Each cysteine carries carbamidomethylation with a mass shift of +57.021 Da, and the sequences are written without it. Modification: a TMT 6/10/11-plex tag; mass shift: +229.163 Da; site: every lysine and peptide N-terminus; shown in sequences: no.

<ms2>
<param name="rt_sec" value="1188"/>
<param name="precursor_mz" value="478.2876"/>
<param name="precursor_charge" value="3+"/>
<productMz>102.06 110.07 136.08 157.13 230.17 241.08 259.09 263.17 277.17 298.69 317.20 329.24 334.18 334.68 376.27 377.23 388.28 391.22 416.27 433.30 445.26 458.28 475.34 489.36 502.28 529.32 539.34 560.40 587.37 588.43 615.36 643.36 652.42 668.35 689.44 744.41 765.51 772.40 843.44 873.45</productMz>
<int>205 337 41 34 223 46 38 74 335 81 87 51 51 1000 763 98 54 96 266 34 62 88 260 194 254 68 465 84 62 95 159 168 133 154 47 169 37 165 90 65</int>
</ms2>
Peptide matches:
1. SQGIEEALK, probability 99%
Chemical formula: C57[13C]8H111N13[15N]2O20
Monoisotopic mass: 1431.8339 Da
Error: +4.9 ppm
Backbone bonds with an ion: 8 of 8
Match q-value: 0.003
Measured neutral mass: 1431.841 Da
Order not fixed by the main ion series: none
Assignments:
102.06,imm. E
230.17,intact tag
317.20,b1
376.27,y1
445.26,b2
489.36,y2
502.28,b3
560.40,y3
587.37,a4
615.36,b4
689.44,y4
744.41,b5
873.45,b6

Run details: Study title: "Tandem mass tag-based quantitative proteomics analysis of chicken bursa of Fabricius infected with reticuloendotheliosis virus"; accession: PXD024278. The sample material stems from Gallus gallus. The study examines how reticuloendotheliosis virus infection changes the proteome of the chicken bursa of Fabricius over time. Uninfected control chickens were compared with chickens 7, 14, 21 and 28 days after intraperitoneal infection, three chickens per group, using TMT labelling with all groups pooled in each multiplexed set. Conditions of this sample: strain: specific-pathogen-free chicken; material: bursa of Fabricius; fraction: 8. The proteins were cleaved with trypsin. Fragmentation by HCD; spectra measured on Q Exactive Plus.